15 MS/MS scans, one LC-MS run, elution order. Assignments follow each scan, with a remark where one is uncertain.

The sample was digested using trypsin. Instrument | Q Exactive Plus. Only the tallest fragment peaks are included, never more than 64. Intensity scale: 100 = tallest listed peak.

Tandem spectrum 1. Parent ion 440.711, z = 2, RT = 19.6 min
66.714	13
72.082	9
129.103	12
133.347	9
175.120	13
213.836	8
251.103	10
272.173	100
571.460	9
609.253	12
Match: C[+57.0215]GIMFPR (confidence 30%)
What each peak is:
66.714	13	unassigned
72.082	9	unassigned
129.103	12	unassigned
133.347	9	unassigned
175.120	13	y1
213.836	8	unassigned
251.103	10	unassigned
272.173	100	y2
571.460	9	unassigned
609.253	12	b5

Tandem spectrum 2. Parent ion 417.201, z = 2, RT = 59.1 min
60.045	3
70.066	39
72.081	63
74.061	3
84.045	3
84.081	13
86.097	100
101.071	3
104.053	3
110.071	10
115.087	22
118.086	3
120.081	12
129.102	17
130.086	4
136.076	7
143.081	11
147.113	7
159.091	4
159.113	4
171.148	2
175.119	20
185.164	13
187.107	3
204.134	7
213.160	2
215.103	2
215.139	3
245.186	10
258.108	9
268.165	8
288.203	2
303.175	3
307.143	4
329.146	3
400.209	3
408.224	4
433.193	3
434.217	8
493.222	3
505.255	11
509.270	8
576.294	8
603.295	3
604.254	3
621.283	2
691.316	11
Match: [+43.0058]-VDAAMAGR (confidence 90%)
Share of listed intensity explained: 35% | Order not shown by the fragments: A6-G7
What each peak is:
60.045	3	unassigned
70.066	39	unassigned
72.081	63	imm. V
74.061	3	unassigned
84.045	3	unassigned
84.081	13	unassigned
86.097	100	unassigned
101.071	3	unassigned
104.053	3	imm. M
110.071	10	unassigned
115.087	22	a1
118.086	3	unassigned
120.081	12	unassigned
129.102	17	unassigned
130.086	4	unassigned
136.076	7	unassigned
143.081	11	b1
147.113	7	unassigned
159.091	4	unassigned
159.113	4	unassigned
171.148	2	unassigned
175.119	20	y1
185.164	13	unassigned
187.107	3	unassigned
204.134	7	unassigned
213.160	2	unassigned
215.103	2	unassigned
215.139	3	unassigned
245.186	10	unassigned
258.108	9	b2
268.165	8	unassigned
288.203	2	unassigned
303.175	3	y3
307.143	4	unassigned
329.146	3	b3
400.209	3	unassigned
408.224	4	unassigned
433.193	3	unassigned
434.217	8	y4
493.222	3	unassigned
505.255	11	y5
509.270	8	unassigned
576.294	8	y6
603.295	3	unassigned
604.254	3	unassigned
621.283	2	unassigned
691.316	11	y7

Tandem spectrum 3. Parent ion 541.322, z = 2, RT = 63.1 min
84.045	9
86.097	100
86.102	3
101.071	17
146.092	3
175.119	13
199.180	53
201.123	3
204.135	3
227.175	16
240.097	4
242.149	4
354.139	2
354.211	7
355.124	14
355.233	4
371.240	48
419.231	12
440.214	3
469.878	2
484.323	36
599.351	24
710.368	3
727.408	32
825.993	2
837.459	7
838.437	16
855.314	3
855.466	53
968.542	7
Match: IIQQDIPVR (confidence 99%)
Share of listed intensity explained: 91% | Order not shown by the fragments: P7-V8
What each peak is:
84.045	9	imm. Q-NH3
86.097	100	imm. L/I
86.102	3	unassigned
101.071	17	imm. Q
146.092	3	unassigned
175.119	13	y1
199.180	53	a2
201.123	3	unassigned
204.135	3	unassigned
227.175	16	b2
240.097	4	unassigned
242.149	4	internal IQ
354.139	2	unassigned
354.211	7	y3-NH3
355.124	14	unassigned
355.233	4	b3
371.240	48	y3
419.231	12	y7-H2O++
440.214	3	unassigned
469.878	2	unassigned
484.323	36	y4
599.351	24	y5
710.368	3	unassigned
727.408	32	y6
825.993	2	unassigned
837.459	7	y7-H2O
838.437	16	y7-NH3
855.314	3	unassigned
855.466	53	y7
968.542	7	y8

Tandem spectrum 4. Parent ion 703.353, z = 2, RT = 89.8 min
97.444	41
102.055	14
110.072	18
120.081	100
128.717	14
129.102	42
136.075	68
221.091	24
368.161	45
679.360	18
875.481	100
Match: YGFYPVTGSTVSK (confidence 90%)
Share of listed intensity explained: 82% | Order not shown by the fragments: Y1-G2, P5-V6, T7-K13
What each peak is:
97.444	41	unassigned
102.055	14	unassigned
110.072	18	unassigned
120.081	100	imm. F
128.717	14	unassigned
129.102	42	y1-H2O
136.075	68	imm. Y
221.091	24	b2
368.161	45	b3
679.360	18	y7
875.481	100	y9

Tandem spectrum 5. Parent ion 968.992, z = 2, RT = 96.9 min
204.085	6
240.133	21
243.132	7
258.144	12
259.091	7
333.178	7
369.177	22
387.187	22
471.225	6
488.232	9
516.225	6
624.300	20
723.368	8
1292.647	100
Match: SGIEEKPMIEVVYQGEK selected as M+1 (confidence 90%)
Share of listed intensity explained: 98% | Protein match: Heat shock 70 kDa protein (PBANKA_0711900, A0A509AK78) | Protein's organism: Plasmodium berghei | Order not shown by the fragments: S1-I3, P7-V11, Y13-Q14, G15-K17
What each peak is:
204.085	6	unassigned
240.133	21	b3-H2O
243.132	7	internal IE
258.144	12	b3
259.091	7	internal EE
333.178	7	y3
369.177	22	b4-H2O
387.187	22	b4
471.225	6	internal PMIE
488.232	9	a5
516.225	6	b5
624.300	20	y5
723.368	8	y6
1292.647	100	y11

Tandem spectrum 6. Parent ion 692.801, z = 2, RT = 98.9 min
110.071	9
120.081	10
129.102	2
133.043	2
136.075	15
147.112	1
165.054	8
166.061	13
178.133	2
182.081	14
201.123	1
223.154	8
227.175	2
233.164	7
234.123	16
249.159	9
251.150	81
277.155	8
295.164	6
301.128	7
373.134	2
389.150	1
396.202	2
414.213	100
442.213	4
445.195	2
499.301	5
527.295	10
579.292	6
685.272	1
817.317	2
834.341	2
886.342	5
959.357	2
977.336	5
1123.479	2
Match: LSEDQEDC[+57.0215]ILY (confidence 90%)
Share of listed intensity explained: 15% | Order not shown by the fragments: L1-S2, E3-D4, Q5-D7
What each peak is:
110.071	9	unassigned
120.081	10	unassigned
129.102	2	unassigned
133.043	2	imm. C(cam)
136.075	15	imm. Y
147.112	1	unassigned
165.054	8	unassigned
166.061	13	unassigned
178.133	2	unassigned
182.081	14	y1
201.123	1	b2
223.154	8	unassigned
227.175	2	unassigned
233.164	7	unassigned
234.123	16	unassigned
249.159	9	unassigned
251.150	81	unassigned
277.155	8	y2-H2O
295.164	6	y2
301.128	7	unassigned
373.134	2	unassigned
389.150	1	unassigned
396.202	2	unassigned
414.213	100	unassigned
442.213	4	unassigned
445.195	2	b4
499.301	5	unassigned
527.295	10	unassigned
579.292	6	unassigned
685.272	1	b6-NH3
817.317	2	b7
834.341	2	unassigned
886.342	5	unassigned
959.357	2	unassigned
977.336	5	b8
1123.479	2	unassigned

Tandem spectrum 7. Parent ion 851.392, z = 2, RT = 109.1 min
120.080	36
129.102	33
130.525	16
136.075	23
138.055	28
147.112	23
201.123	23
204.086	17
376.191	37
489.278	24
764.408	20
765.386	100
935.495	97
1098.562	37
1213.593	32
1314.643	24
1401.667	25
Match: GDQSTDYGIFQ[+0.9840]INSR (confidence 90%)
Share of listed intensity explained: 73% | Order not shown by the fragments: G1-Q3, G8-I9, F10-Q11, N13-R15
What each peak is:
120.080	36	imm. F
129.102	33	unassigned
130.525	16	unassigned
136.075	23	imm. Y
138.055	28	unassigned
147.112	23	unassigned
201.123	23	unassigned
204.086	17	unassigned
376.191	37	y3
489.278	24	y4
764.408	20	unassigned
765.386	100	y6
935.495	97	y8
1098.562	37	y9
1213.593	32	y10
1314.643	24	y11
1401.667	25	y12

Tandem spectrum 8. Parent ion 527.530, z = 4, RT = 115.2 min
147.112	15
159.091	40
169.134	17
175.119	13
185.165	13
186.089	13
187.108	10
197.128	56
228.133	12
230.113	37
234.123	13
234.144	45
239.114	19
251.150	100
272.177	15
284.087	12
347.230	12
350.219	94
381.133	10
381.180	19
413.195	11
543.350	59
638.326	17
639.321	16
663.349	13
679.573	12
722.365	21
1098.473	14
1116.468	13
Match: LHVPDTFEGHFQGVPVISK (confidence 90%)
Share of listed intensity explained: 61% | Order not shown by the fragments: L1-H2, P4-T6, F7-V14, P15-V16
What each peak is:
147.112	15	y1
159.091	40	unassigned
169.134	17	internal VP-CO
175.119	13	unassigned
185.165	13	unassigned
186.089	13	internal QG
187.108	10	unassigned
197.128	56	internal VP
228.133	12	unassigned
230.113	37	unassigned
234.123	13	unassigned
234.144	45	y2
239.114	19	unassigned
251.150	100	b2
272.177	15	y5++
284.087	12	unassigned
347.230	12	y3
350.219	94	b3
381.133	10	unassigned
381.180	19	unassigned
413.195	11	internal HFQ
543.350	59	y5
638.326	17	unassigned
639.321	16	unassigned
663.349	13	b6
679.573	12	unassigned
722.365	21	unassigned
1098.473	14	unassigned
1116.468	13	unassigned

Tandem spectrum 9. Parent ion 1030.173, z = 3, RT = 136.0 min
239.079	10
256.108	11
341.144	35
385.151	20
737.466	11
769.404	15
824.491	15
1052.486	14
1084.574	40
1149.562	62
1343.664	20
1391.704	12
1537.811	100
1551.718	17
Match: WSEPPTC[+57.0215]LHAC[+57.0215]VIPENIMESHNIILK (confidence 60%)
What each peak is:
239.079	10	unassigned
256.108	11	b2-H2O
341.144	35	internal PEN
385.151	20	b3-H2O
737.466	11	y6
769.404	15	y13++
824.491	15	y7
1052.486	14	unassigned
1084.574	40	y9
1149.562	62	unassigned
1343.664	20	y23++
1391.704	12	unassigned
1537.811	100	y13
1551.718	17	b13

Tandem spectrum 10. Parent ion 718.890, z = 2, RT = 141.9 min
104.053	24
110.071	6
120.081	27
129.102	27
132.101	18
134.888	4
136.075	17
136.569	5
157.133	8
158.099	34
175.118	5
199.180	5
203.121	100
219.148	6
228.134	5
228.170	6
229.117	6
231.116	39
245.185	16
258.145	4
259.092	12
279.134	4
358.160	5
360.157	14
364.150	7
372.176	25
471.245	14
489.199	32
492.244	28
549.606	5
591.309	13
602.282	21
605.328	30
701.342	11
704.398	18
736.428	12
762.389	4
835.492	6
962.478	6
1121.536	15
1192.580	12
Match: MVEEIVKYEALL (confidence 99%)
Share of listed intensity explained: 67% | Order not shown by the fragments: M1-V2, K7-E9
What each peak is:
104.053	24	imm. M
110.071	6	unassigned
120.081	27	unassigned
129.102	27	unassigned
132.101	18	y1
134.888	4	unassigned
136.075	17	imm. Y
136.569	5	unassigned
157.133	8	unassigned
158.099	34	unassigned
175.118	5	unassigned
199.180	5	unassigned
203.121	100	a2
219.148	6	unassigned
228.134	5	unassigned
228.170	6	internal VK
229.117	6	internal VE
231.116	39	b2
245.185	16	y2
258.145	4	unassigned
259.092	12	internal EE
279.134	4	unassigned
358.160	5	internal VEE
360.157	14	b3
364.150	7	internal YEA
372.176	25	internal EEI
471.245	14	internal VEEI
489.199	32	b4
492.244	28	internal KYEA
549.606	5	unassigned
591.309	13	unassigned
602.282	21	b5
605.328	30	unassigned
701.342	11	b6
704.398	18	unassigned
736.428	12	y6
762.389	4	unassigned
835.492	6	y7
962.478	6	unassigned
1121.536	15	b9
1192.580	12	b10

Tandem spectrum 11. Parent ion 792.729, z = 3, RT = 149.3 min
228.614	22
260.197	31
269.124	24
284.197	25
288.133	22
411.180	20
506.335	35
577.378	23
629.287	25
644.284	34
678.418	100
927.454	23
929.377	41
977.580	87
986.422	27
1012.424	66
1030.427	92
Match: STFGNHGGGNTPGNTWLTAFVLK (confidence 90%)
Share of listed intensity explained: 80% | Order not shown by the fragments: S1-H6, G7-N10, P12-T15, W16-L17, F20-V21, L22-K23
What each peak is:
228.614	22	unassigned
260.197	31	y2
269.124	24	internal PGN
284.197	25	unassigned
288.133	22	internal TW
411.180	20	unassigned
506.335	35	y4
577.378	23	y5
629.287	25	unassigned
644.284	34	b6
678.418	100	y6
927.454	23	unassigned
929.377	41	b10
977.580	87	y8
986.422	27	unassigned
1012.424	66	b11-H2O
1030.427	92	b11

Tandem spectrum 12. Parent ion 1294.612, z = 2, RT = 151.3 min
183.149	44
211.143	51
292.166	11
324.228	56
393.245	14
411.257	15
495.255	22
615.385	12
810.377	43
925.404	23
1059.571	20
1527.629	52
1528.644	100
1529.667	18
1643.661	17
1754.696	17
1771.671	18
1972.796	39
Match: KYPIISIEDPFDQDDWENYAK selected as M+2 (confidence 85%)
Share of listed intensity explained: 62% | Protein match: Enolase (ENO, A0A509AQ68) | Protein's organism: Plasmodium berghei | Order not shown by the fragments: K1-Y2, P3-I5, S6-D9, P10-D14, W16-E17, N18-K21
What each peak is:
183.149	44	unassigned
211.143	51	unassigned
292.166	11	b2
324.228	56	internal PII
393.245	14	unassigned
411.257	15	internal PIIS
495.255	22	y4
615.385	12	b5
810.377	43	y6
925.404	23	y7
1059.571	20	b9
1527.629	52	y12
1528.644	100	y12 13C
1529.667	18	unassigned
1643.661	17	unassigned
1754.696	17	unassigned
1771.671	18	unassigned
1972.796	39	unassigned

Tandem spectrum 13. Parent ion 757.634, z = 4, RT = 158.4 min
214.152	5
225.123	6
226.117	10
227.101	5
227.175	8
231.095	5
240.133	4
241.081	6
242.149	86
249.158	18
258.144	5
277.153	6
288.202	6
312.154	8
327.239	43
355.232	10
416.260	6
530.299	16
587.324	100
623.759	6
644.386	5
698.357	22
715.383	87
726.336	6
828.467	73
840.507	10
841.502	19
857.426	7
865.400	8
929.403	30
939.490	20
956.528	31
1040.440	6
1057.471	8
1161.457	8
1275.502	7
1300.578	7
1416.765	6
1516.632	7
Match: LAGLPEDLFC[+57.0215]HM[+15.9949]DILESLQLQGNQLR selected as M+1 (confidence 80%) or LAGLPEDLFC[+57.0215]H[+15.9949]MDILESLQLQGNQLR selected as M+1 (confidence 10%)
The doubt is over which residue is modified.
What each peak is (first sequence):
214.152	5	a3
225.123	6	unassigned
226.117	10	unassigned
227.101	5	internal PE
227.175	8	internal IL
231.095	5	unassigned
240.133	4	unassigned
241.081	6	unassigned
242.149	86	b3
249.158	18	unassigned
258.144	5	unassigned
277.153	6	unassigned
288.202	6	y2
312.154	8	unassigned
327.239	43	a4
355.232	10	b4
416.260	6	y3
530.299	16	y4
587.324	100	y5
623.759	6	unassigned
644.386	5	unassigned
698.357	22	y6-NH3
715.383	87	y6
726.336	6	unassigned
828.467	73	y7
840.507	10	unassigned
841.502	19	unassigned
857.426	7	unassigned
865.400	8	unassigned
929.403	30	unassigned
939.490	20	y8-NH3
956.528	31	y8
1040.440	6	unassigned
1057.471	8	unassigned
1161.457	8	unassigned
1275.502	7	unassigned
1300.578	7	unassigned
1416.765	6	unassigned
1516.632	7	unassigned

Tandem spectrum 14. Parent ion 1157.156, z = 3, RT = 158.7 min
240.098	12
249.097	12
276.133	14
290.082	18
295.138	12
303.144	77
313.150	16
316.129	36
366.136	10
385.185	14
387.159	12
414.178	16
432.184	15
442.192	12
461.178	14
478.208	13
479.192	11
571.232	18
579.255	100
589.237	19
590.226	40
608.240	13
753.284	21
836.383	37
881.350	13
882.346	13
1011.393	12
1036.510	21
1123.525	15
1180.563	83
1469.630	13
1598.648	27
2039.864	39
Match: QYWEYEFQQQPSQEEC[+57.0215]EGSSLSAVFEHF (confidence 90%)
Share of listed intensity explained: 88% | Order not shown by the fragments: Q1-W3, E4-Q10, P11-E15, C16-E17, S20-L21, S22-V24, H27-F28
What each peak is:
240.098	12	unassigned
249.097	12	unassigned
276.133	14	internal FQ
290.082	18	internal EC[+57.0215]
295.138	12	internal QPS-H2O
303.144	77	y2
313.150	16	internal QPS
316.129	36	internal WE
366.136	10	unassigned
385.185	14	internal QQQ
387.159	12	unassigned
414.178	16	y3-H2O
432.184	15	y3
442.192	12	internal PSQE
461.178	14	b3-NH3
478.208	13	b3
479.192	11	internal YWE
571.232	18	internal PSQEE
579.255	100	y4
589.237	19	b4-H2O
590.226	40	b4-NH3
608.240	13	unassigned
753.284	21	b5-NH3
836.383	37	y7
881.350	13	b6-H2O
882.346	13	b6-H2O 13C
1011.393	12	unassigned
1036.510	21	y9
1123.525	15	y10
1180.563	83	y11
1469.630	13	y13
1598.648	27	unassigned
2039.864	39	y18

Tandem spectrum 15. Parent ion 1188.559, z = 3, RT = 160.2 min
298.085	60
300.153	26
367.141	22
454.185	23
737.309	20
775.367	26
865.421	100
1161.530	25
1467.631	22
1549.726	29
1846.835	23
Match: C[+39.9949]PGRPWKPASWKDPNTETTEFSDFDLLDALS (confidence 35%)
What each peak is:
298.085	60	b3
300.153	26	internal LDA
367.141	22	unassigned
454.185	23	b4
737.309	20	b6
775.367	26	b13++
865.421	100	b7
1161.530	25	b20++
1467.631	22	unassigned
1549.726	29	b13
1846.835	23	unassigned